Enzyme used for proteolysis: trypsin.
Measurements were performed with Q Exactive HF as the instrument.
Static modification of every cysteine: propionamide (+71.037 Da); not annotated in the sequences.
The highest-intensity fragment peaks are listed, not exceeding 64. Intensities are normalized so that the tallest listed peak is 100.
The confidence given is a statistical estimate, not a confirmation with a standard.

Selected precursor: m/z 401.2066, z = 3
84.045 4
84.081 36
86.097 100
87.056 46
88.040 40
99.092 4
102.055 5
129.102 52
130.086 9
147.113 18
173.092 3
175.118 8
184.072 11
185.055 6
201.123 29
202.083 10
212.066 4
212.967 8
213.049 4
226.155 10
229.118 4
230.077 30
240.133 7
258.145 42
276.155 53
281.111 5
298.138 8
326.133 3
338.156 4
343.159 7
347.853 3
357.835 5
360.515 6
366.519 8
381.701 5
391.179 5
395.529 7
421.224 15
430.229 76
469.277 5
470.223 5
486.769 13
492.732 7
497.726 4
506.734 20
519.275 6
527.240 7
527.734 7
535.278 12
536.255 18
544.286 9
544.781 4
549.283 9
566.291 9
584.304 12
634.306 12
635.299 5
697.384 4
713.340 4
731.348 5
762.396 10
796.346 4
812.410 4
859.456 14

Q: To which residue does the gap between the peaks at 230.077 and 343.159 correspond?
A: That is a gap of 113.082, so it matches leucine or isoleucine (L/I) (residue mass 113.084).

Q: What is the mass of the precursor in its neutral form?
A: 1200.598 Da, obtained as 3 × (m/z − 1.00728).

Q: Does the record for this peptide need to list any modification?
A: None.

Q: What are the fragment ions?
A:
84.045	Imm-E-H2O
84.081	Imm-K-NH3
86.097	Imm-L/I
87.056	a1
88.040	Imm-D
102.055	Imm-E
129.102	y1-H2O
130.086	y1-NH3
147.113	y1
201.123	internal DI-CO
202.083	a2
212.066	b2-H2O
213.049	b2-NH3
226.155	internal PK
229.118	internal DI
230.077	b2
258.145	y2-H2O
276.155	y2
326.133	b3-NH3
343.159	b3
381.701	y6^2+
391.179	y3
395.529	prec-NH3^3+
421.224	y7-H2O^2+
430.229	y7^2+
469.277	internal PKDK
486.769	y8^2+
519.275	y4
535.278	y9-H2O^2+
544.286	y9^2+
584.304	internal PKDKD
634.306	y5
762.396	y6
859.456	y7

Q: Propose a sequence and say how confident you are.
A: NDIPKDKDEK, near certain, 99%

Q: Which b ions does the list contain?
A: b2 and b3.

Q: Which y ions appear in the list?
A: y1, y2, y3, y4, y5, y6, y7, y8 and y9.

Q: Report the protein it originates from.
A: Lactoylglutathione lyase (LOC101905254, A0A3Q1LS06), residues 79 to 88; the same sequence is also encoded elsewhere (other genes: 1).